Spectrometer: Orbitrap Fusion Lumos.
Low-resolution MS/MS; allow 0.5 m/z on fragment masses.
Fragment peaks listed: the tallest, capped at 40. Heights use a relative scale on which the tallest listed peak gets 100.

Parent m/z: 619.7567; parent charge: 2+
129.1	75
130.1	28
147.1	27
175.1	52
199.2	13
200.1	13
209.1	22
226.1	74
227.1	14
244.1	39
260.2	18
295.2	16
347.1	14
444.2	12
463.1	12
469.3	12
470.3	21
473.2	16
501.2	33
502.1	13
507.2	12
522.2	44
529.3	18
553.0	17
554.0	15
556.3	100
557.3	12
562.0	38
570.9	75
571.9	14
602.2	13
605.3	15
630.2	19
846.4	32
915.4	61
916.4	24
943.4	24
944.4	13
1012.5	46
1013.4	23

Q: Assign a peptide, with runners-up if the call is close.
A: KPS[+79.9663]SEEGGPDR
Assignment confidence: 0.90
Not ruled out: KPSS[+79.9663]EEGGPDR, probability 0.05
Same sequence; the site is what is uncertain.

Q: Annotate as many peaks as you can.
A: 175.1 = y1; 209.1 = b2-NH3; 226.1 = b2; 295.2 = b3-H3PO4; 444.2 = y4; 463.1 = b4-NH3; 501.2 = y5; 502.1 = y5 13C; 507.2 = y9++; 570.9 = precursor-H3PO4++; 630.2 = y6; 846.4 = y8; 915.4 = y9-H3PO4; 916.4 = y9-H3PO4 13C; 1012.5 = y10-H3PO4

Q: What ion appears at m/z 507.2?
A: Identity of m/z 507.2: y9++ - the last 9 residues (SSEEGGPDR), charge 2+.

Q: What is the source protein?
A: Regulating synaptic membrane exocytosis protein 1 (Rims1, Q99NE5), residues 93 to 103.

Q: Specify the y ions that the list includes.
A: y1, y4, y5, y6, y8 and y9.